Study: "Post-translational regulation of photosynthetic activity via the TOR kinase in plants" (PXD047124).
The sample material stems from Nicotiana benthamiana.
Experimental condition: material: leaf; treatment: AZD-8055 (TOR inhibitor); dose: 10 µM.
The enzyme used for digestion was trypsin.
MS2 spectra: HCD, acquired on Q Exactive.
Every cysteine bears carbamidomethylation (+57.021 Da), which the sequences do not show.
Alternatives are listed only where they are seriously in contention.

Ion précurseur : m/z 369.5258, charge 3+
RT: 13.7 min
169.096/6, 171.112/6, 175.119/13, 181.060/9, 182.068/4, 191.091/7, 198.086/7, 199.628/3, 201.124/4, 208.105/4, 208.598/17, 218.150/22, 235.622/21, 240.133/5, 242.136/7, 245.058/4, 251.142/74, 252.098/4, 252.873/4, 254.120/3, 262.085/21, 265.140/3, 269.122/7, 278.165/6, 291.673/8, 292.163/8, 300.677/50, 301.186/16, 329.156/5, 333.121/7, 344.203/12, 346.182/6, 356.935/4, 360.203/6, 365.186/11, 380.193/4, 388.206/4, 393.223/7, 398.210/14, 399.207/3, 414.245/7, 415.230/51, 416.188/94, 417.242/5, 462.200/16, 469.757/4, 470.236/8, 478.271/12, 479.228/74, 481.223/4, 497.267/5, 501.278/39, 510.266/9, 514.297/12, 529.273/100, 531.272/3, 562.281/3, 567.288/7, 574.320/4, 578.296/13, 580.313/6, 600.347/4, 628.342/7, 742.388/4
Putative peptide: SGRDLVNM[Oxidation]AK (0.99)
Chemical formula: C44H79N15O16S
Monoisotopic mass: 1105.5550 Da
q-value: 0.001
Neutral mass: 1105.556 Da
Order taken from the database: G2-D4, A9-K10
Fragment ions:
201.124,y2-NH3
208.598,b4^2
218.150,y2
262.085,int(NM[Oxidation])
265.140,b5^2
301.186,y3-CH4SO
329.156,int(GRD)
333.121,int(NM[Oxidation]A)
365.186,y3
415.230,y4-CH4SO
416.188,b4
462.200,y4-NH3
478.271,y9-CH4SO^2
479.228,y4
501.278,a5
510.266,y9^2
514.297,y5-CH4SO
529.273,b5
578.296,y5
600.347,a6
628.342,b6
742.388,b7